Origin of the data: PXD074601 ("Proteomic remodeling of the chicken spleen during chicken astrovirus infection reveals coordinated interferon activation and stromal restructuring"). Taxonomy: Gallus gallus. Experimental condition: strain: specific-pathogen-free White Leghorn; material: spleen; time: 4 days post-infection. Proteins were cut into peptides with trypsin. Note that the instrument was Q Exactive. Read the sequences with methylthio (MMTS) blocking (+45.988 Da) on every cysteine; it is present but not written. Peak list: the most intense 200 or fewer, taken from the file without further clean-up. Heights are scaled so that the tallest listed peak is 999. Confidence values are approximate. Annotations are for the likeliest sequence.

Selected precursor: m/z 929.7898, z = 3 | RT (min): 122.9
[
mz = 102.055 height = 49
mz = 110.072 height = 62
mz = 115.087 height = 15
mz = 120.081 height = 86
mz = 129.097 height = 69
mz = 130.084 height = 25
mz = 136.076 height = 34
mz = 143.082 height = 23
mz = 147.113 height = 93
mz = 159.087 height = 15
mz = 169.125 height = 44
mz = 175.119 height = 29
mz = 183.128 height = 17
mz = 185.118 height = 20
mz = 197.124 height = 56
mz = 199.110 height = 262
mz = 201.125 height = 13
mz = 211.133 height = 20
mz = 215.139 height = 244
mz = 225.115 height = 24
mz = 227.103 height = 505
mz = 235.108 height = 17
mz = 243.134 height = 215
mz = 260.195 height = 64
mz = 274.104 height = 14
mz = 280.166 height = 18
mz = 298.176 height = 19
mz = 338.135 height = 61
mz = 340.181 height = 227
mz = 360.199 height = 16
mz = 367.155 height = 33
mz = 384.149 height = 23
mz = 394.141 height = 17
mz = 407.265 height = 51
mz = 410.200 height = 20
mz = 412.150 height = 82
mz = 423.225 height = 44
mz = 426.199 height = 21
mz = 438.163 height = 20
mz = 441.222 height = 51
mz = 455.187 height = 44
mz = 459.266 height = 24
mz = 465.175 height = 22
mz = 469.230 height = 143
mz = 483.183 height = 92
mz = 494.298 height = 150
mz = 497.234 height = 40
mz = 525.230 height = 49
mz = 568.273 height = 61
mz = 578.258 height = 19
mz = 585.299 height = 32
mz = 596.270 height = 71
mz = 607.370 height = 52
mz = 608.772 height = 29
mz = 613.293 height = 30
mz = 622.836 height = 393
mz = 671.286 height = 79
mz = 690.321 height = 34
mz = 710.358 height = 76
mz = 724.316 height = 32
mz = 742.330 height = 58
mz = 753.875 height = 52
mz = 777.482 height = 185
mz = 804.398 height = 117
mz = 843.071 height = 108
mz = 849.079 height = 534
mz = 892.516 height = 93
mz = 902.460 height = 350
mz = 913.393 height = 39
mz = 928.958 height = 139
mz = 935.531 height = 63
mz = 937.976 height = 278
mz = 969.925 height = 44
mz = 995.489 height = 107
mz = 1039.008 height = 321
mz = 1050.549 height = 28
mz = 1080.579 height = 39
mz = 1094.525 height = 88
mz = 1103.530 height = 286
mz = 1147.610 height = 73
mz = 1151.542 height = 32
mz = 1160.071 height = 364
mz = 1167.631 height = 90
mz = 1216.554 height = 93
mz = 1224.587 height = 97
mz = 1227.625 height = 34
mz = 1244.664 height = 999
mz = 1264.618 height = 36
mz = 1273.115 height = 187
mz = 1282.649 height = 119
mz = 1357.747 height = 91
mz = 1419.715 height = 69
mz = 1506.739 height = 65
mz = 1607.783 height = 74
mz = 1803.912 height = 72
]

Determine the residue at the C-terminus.
K (lysine).

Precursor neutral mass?
Applying (m/z − 1.00728) × 3 yields 2786.348 Da.

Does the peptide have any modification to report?
Yes (deamidation on N19).

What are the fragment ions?
- y1 +K, 147.113
- y2 +I, 260.195
- y3 +F, 407.265
- y4 +S, 494.298
- y7 +GLI, 777.482
- y8 +N(+0.98), 892.516
- y10 +ST, 1080.579
- y11 +S, 1167.631
- y12 +D, 1282.649
- y13 +H, 1419.715
- y13^2, 710.358
- y14 +S, 1506.739
- y14^2, 753.875
- y15 +T, 1607.783
- y15^2, 804.398
- y17 +PV, 1803.912
- y17^2, 902.460
- y18^2 +A, 937.976
- y19^2 +D, 995.489
- y20^2 +S, 1039.008
- y21^2 +E, 1103.530
- y22^2 +L, 1160.071
- y23^2 +E, 1224.587
- y24^2 +P, 1273.115
- y24^3, 849.079
- b2 +IE, 243.134
- b3 +P, 340.181
- b4 +E, 469.230
- y1-NH3, 130.084
- y21-H2O^2, 1094.525
- y22-NH3^2, 1151.542
- a2, 215.139
- int EP-CO, 199.110
- int VT, 201.125
- int EP, 227.103
- int SF, 235.108
- int SDA, 274.104
- int PVT-H2O, 280.166
- int PVT, 298.176
- int PELESD, 671.286
- immonium E, 102.055
- immonium H, 110.072
- immonium F, 120.081

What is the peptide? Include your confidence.
IEPELESDAPVTSHDSSTN(+0.98)GLISFIK, probability 0.99